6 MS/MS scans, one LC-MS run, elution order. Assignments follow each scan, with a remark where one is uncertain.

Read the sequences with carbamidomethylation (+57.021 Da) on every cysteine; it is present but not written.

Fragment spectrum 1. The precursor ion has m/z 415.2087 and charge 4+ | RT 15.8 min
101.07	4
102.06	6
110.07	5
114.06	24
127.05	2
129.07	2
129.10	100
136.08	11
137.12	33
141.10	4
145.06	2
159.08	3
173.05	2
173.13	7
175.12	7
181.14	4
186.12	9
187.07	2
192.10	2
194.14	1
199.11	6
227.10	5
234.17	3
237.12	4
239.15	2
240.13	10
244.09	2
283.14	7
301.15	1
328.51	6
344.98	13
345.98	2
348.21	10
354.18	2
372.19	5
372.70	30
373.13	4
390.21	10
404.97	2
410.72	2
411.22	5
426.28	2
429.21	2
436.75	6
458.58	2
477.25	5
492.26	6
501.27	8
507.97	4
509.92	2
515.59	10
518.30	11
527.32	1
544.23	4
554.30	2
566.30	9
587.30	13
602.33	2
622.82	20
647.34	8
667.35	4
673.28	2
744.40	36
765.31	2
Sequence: [Acetyl]-ADGKAGDEKPEKSQR
ID confidence: 0.98
Competing matches: -
Ions assigned:
175.12 → y1
390.21 → y3
518.30 → y4
647.34 → y5
744.40 → y6
372.70 → y6²⁺
436.75 → y7²⁺
501.27 → y8²⁺
587.30 → y10²⁺
622.82 → y11²⁺
477.25 → y13³⁺
515.59 → y14³⁺
114.06 → b1
244.09 → internal-AGD
301.15 → internal-DGK
372.19 → internal-DGKA
373.13 → internal-AGDE
101.07 → imm Q
102.06 → imm E

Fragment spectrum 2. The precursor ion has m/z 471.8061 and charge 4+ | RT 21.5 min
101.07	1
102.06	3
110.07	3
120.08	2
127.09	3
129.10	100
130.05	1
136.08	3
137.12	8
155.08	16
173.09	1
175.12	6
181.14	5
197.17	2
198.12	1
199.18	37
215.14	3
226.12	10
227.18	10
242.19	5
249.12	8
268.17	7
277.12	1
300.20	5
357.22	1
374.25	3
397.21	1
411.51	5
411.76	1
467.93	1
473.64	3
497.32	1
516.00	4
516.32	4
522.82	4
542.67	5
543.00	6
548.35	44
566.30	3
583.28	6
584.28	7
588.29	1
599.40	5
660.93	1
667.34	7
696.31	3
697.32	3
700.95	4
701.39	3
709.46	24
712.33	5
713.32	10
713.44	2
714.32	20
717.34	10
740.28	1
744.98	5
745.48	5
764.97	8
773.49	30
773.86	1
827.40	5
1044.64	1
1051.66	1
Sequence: LKPGAPLRPKLNPKKAR
ID confidence: 0.99
Competing matches: -
Ions assigned:
175.12 → y1
374.25 → y3
599.40 → y5
300.20 → y5²⁺
713.44 → y6
357.22 → y6²⁺
660.93 → y11²⁺
709.46 → y12²⁺
744.98 → y13²⁺
773.49 → y14²⁺
516.00 → y14³⁺
548.35 → y15³⁺
411.51 → y15⁴⁺
242.19 → b2
700.95 → y12-NH3²⁺
764.97 → y14-NH3²⁺
226.12 → internal-PGA
411.76 → y15⁴⁺ M+1
745.48 → y13²⁺ M+1

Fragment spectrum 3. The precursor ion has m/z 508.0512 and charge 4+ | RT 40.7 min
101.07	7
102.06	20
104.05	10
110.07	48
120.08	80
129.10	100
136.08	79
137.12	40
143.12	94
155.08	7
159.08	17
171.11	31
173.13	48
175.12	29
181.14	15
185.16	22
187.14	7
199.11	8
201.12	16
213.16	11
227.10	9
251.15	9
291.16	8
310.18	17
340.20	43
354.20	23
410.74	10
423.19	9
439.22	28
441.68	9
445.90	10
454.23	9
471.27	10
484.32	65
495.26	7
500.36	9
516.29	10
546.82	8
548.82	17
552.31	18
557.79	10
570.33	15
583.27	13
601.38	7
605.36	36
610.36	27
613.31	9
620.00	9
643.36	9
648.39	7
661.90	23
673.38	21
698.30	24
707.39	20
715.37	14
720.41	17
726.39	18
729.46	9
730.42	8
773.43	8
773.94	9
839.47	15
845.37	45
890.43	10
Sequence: SLNRVHLLGRVGQDPVLR
ID confidence: 0.90
Competing matches: -
Ions assigned:
175.12 → y1
484.32 → y4
548.82 → y10²⁺
605.36 → y11²⁺
661.90 → y12²⁺
730.42 → y13²⁺
610.36 → y16³⁺
201.12 → b2
471.27 → b4
570.33 → b5
707.39 → b6
354.20 → b6²⁺
410.74 → b7²⁺
773.43 → b14²⁺
173.13 → a2
101.07 → imm Q
110.07 → imm H
773.94 → b14²⁺ M+1

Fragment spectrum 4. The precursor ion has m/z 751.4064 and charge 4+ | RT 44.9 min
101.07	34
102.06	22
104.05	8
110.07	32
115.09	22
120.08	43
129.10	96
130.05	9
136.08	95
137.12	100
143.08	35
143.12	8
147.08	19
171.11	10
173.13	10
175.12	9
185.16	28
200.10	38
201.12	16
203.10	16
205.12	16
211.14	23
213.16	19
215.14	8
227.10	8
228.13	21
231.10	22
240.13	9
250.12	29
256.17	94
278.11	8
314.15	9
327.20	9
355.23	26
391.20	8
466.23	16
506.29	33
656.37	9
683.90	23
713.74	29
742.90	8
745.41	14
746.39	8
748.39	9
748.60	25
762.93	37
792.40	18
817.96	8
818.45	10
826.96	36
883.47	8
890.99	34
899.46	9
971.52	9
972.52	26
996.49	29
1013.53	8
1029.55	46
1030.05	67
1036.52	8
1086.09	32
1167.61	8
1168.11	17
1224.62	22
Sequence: AALVAQNYINYQQGTPHRVFEVQKVK selected as M+1
ID confidence: 0.85
Competing matches: another sequence or form - 0.15
Ions assigned:
683.90 → y11²⁺
762.93 → y13²⁺
826.96 → y14²⁺
890.99 → y15²⁺
972.52 → y16²⁺
1029.55 → y17²⁺
1086.09 → y18²⁺
1167.61 → y19²⁺
143.08 → b2
256.17 → b3
355.23 → b4
1013.53 → b18²⁺
129.10 → y1-H2O
817.96 → y14-H2O²⁺
818.45 → y14-NH3²⁺
115.09 → a2
143.12 → internal-VA-CO
171.11 → internal-VA
185.16 → internal-LV-CO
200.10 → internal-AQ
213.16 → internal-LV
228.13 → internal-IN
250.12 → internal-NY-CO
278.11 → internal-NY
314.15 → internal-AQN
391.20 → internal-NYI
101.07 → imm Q
102.06 → imm E
110.07 → imm H
120.08 → imm F
136.08 → imm Y
1030.05 → y17²⁺ M+1
1168.11 → y19²⁺ M+1

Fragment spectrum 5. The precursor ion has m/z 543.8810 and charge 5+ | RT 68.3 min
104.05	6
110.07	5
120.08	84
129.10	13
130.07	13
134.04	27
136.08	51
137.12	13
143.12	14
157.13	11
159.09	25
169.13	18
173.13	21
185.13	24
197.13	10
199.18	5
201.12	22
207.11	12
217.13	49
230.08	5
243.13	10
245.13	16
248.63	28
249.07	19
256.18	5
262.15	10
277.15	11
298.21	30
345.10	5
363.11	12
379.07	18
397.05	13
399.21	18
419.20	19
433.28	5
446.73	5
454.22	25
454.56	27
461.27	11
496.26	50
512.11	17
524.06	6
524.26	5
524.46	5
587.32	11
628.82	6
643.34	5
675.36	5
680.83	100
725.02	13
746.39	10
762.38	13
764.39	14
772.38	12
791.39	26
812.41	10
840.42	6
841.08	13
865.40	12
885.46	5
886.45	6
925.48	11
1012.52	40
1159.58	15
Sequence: VPFSLLRGPSWDPFRDWYPHSR
ID confidence: 0.90
Competing matches: -
Ions assigned:
262.15 → y2
399.21 → y3
496.26 → y4
248.63 → y4²⁺
680.83 → y10²⁺
454.22 → y10³⁺
762.38 → y18³⁺
791.39 → y19³⁺
840.42 → y20³⁺
524.06 → y21⁵⁺
197.13 → b2
169.13 → a2
173.13 → internal-SL-CO
201.12 → internal-SL
217.13 → internal-PF-CO
245.13 → internal-PF
419.20 → internal-FRD
461.27 → internal-FSLL
865.40 → internal-PFRDWY
110.07 → imm H
120.08 → imm F
136.08 → imm Y
159.09 → imm W
454.56 → y10³⁺ M+1
524.26 → y21⁵⁺ M+1
524.46 → y21⁵⁺ M+2

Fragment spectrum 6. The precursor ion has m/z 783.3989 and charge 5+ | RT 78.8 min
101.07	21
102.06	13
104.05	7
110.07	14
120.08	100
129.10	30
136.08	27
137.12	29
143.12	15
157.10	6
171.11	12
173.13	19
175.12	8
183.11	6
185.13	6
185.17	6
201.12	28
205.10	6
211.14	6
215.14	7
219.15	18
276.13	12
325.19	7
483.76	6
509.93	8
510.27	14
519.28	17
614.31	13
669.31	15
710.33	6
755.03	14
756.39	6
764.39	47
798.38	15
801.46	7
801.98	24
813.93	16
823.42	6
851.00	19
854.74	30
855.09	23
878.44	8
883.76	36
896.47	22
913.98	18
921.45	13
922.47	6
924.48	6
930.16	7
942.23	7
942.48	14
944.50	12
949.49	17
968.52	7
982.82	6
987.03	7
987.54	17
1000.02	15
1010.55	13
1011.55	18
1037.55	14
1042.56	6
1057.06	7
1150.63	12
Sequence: FGAQLAHIQALISGIEAQ[Deamidated]LGDVRADSERQNQEYQR
ID confidence: 0.55
Competing matches: FGAQLAHIQALISGIEAQLGDVRADSERQNQEYQR selected as M+1 - 0.20; another sequence or form - 0.25
Ions assigned (top candidate):
175.12 → y1
669.31 → y10²⁺
205.10 → b2
276.13 → b3
483.76 → b9²⁺
1037.55 → b10
519.28 → b10²⁺
1150.63 → b11
1010.55 → b20²⁺
949.49 → b9-NH3
101.07 → imm Q
102.06 → imm E
110.07 → imm H
120.08 → imm F
136.08 → imm Y

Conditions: Sample from Homo sapiens. Recorded for this sample: strain: MCF-7; material: cell lysate; method: SILAC, Q Exactive; silac pair: MCF-7 vs MCF-7 control. Peptides were generated by digestion with trypsin. Fragmentation used: HCD.